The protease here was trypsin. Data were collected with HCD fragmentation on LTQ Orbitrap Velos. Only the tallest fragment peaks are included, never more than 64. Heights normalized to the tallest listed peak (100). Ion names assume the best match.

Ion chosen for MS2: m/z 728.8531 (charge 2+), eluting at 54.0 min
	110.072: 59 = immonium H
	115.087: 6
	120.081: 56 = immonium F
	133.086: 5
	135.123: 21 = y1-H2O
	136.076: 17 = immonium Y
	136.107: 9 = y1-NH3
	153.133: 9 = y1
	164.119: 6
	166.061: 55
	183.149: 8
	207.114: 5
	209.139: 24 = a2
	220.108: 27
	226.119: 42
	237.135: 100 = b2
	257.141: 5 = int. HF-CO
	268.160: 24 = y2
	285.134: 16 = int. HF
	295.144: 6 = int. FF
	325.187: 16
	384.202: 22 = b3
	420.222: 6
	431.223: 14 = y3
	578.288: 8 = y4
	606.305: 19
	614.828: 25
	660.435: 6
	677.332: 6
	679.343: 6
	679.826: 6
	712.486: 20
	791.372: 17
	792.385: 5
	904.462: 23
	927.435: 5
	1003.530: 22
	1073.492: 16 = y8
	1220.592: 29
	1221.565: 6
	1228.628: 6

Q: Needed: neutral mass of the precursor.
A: The calculation (m/z − 1.00728) × 2 returns 1455.692 Da.

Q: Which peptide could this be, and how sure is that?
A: {"VHFFNSFFYDK(+6.02)": "almost certain, 99%"}

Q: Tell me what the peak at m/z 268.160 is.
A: The ion y2 accounts for m/z 268.160: the last 2 residues (DK), charge 1+.

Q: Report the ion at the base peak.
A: The annotation at m/z 237.135 is b2, which stands for the first 2 residues (VH), charge 1+.

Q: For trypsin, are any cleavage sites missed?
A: Count: 0.